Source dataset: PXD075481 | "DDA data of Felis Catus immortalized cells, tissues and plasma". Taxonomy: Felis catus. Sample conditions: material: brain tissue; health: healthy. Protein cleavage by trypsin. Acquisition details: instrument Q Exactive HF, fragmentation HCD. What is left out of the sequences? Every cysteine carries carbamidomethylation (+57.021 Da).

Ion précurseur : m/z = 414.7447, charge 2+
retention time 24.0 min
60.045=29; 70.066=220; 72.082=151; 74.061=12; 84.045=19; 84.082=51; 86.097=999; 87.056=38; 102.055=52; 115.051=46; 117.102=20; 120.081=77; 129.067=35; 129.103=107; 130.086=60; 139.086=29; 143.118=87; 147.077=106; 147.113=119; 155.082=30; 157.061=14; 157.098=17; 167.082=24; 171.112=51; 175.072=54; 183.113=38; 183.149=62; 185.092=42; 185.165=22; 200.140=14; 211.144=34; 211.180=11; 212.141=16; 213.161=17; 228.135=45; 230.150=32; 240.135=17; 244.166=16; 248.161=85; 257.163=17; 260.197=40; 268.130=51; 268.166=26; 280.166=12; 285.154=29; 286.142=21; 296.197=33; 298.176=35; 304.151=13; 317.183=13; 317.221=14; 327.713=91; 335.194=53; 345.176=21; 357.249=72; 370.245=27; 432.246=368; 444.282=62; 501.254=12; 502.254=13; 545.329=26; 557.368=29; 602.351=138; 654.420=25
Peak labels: 60.045: a1; 70.066: imm(P); 84.082: imm(K-NH3); 86.097: imm(L/I); 129.103: y1-H2O; 130.086: y1-NH3; 147.077: a2; 147.113: y1; 157.061: b2-H2O; 157.098: internal-SP-CO; 167.082: internal-SP-H2O; 175.072: b2; 183.149: internal-PL-CO; 185.092: internal-SP; 211.144: internal-PL; 260.197: y2; 280.166: internal-SPL-H2O; 298.176: internal-SPL; 327.713: y6 2+; 357.249: y3; 444.282: y4; 557.368: y5; 654.420: y6
Match: SSPLSPLK, probability 99%
Monoisotopic mass: 827.4753 Da
Share of listed intensity explained: 56%
Source protein: Proline rich transmembrane protein 2 (PRRT2, A0ABI7ZEH9)
Protein positions: 20-27
Organism: Felis catus
Neutral mass: 827.475 Da
Likely co-fragmented peptide: GGLGLPSTK, 2+, precursor 415.24. Ions: 115.051: b2; 228.135: b3; 248.161: y2; 285.154: b4; 335.194: y3; 432.246: y4; 545.329: y5; 602.351: y6